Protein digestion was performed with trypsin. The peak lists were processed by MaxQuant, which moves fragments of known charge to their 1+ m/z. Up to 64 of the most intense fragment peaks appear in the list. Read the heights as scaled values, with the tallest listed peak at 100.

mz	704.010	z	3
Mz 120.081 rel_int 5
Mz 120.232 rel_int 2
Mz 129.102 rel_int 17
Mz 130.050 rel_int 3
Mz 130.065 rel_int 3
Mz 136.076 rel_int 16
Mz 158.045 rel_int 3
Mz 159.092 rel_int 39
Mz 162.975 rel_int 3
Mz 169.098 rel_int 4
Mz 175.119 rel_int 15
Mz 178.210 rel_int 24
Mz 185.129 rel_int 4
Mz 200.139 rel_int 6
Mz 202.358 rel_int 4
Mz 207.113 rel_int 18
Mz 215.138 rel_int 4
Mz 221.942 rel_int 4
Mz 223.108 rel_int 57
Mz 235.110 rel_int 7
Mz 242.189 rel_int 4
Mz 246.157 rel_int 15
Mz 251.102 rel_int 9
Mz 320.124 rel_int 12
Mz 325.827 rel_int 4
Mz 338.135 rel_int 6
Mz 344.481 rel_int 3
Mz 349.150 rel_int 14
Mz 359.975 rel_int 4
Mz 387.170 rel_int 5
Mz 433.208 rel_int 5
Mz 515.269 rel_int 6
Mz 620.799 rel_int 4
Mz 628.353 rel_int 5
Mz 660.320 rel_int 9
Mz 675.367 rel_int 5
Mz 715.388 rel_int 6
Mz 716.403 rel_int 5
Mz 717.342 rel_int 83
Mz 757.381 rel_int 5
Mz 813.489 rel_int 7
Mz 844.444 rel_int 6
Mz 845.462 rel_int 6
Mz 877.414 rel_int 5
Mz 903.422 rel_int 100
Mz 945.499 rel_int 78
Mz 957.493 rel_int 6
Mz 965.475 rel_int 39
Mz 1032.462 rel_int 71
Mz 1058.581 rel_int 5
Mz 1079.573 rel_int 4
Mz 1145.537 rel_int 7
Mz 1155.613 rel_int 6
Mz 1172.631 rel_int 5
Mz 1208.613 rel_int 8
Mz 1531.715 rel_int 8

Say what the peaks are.
y1 (175.12), y2 (246.16), y5 (660.32), y6 (717.34), y7 (903.42), y8 (1032.46), y13 (1531.72), b2 (251.10), b3 (338.14), b9 (965.48), b3-H2O (320.12), b4-H2O (433.21), a2 (223.11), int PGTM (387.17), Imm-Y (136.08), Imm-W (159.09)

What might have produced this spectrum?
SYSLKPGTMIEWGNNWAR (prob. 99%)